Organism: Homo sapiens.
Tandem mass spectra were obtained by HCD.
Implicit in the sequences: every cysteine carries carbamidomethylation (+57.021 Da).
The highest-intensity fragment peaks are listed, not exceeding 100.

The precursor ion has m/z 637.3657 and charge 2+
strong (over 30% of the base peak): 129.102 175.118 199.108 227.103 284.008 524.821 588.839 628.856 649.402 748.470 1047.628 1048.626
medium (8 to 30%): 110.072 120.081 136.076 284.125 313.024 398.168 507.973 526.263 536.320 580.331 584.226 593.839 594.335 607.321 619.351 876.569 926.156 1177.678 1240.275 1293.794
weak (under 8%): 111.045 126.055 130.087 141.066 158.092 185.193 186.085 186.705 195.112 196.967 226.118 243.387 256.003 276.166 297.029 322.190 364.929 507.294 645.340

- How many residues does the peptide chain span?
  The peptide is 11 residues long.

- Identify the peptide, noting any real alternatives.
    PEGNKVLTLFR, probability 0.99

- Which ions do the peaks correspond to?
  120.081 (Imm-F), 158.092 (y(1)-NH3), 175.118 (y(1)), 199.108 (a(2)), 227.103 (b(2)), 284.125 (b(3)), 322.190 (y(2)), 398.168 (b(4)), 526.263 (b(5)), 536.320 (y(4)), 580.331 (y(10)-NH3 2+), 588.839 (y(10) 2+), 607.321 (b(6)-H2O), 628.856 (precursor-NH3 2+), 649.402 (y(5)), 748.470 (y(6)), 876.569 (y(7)), 1047.628 (y(9)), 1048.626 (y(9) isotope)

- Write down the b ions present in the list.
  b2, b3, b4 and b5.

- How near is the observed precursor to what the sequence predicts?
  Referenced to the computed m/z of 637.3668, the error is -1.7 ppm.

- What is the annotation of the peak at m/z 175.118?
  The annotation at m/z 175.118 is y(1), which stands for the last residue (R), charge 1+.